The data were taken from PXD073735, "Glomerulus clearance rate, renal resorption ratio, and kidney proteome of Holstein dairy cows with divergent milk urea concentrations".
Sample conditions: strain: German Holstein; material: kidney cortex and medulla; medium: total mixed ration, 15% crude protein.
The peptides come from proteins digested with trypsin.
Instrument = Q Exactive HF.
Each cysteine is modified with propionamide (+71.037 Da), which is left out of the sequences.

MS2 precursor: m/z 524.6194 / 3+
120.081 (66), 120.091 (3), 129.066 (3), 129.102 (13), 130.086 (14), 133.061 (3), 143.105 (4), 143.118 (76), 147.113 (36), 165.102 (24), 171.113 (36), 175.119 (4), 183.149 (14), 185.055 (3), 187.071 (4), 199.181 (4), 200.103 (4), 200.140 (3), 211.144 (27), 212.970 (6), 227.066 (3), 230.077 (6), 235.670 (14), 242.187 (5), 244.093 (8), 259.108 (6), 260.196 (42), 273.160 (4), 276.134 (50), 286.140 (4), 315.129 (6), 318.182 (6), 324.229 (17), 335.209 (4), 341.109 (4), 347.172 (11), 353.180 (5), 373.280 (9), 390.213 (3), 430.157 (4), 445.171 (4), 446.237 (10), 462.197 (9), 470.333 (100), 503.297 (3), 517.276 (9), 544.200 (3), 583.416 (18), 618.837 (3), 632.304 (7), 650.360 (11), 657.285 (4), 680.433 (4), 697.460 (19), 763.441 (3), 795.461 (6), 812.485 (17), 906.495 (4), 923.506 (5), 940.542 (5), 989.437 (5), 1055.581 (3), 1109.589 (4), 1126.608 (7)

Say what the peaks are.
147.113 y_1 +K; 260.196 y_2 +L; 373.280 y_3 +I; 470.333 y_4 +P; 235.670 y_4^2+; 583.416 y_5 +L; 697.460 y_6 +N; 812.485 y_7 +D; 940.542 y_8 +Q; 1055.581 y_9 +N[Deamidated]; 1126.608 y_10 +A; 171.113 b_2 +AV; 318.182 b_3 +F; 446.237 b_4 +Q; 517.276 b_5 +A; 632.304 b_6 +N[Deamidated]; 989.437 b_9 +QDN; 129.102 y_1-18; 130.086 y_1-17; 242.187 y_2-18; 680.433 y_6-17; 795.461 y_7-17; 1109.589 y_10-17; 618.837 y_11-18^2+; 143.118 a_2; 183.149 int LP-28; 187.071 int AN[Deamidated]; 200.103 int QA; 211.144 int LP; 230.077 int DN; 244.093 int N[Deamidated]Q; 276.134 int FQ; 315.129 int QAN[Deamidated]; 324.229 int LPI; 347.172 int FQA; 430.157 int AN[Deamidated]QD; 462.197 int FQAN[Deamidated]; 120.081 imm. F

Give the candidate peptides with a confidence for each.
AVFQAN[Deamidated]QDNLPILK
Match probability: 98%

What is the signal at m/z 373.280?
Ion: y_3. m/z: 373.280. Corresponds to the last 3 residues (ILK), charge 1+.

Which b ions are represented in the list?
b2, b3, b4, b5, b6 and b9.

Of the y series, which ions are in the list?
y1, y2, y3, y4, y5, y6, y7, y8, y9 and y10.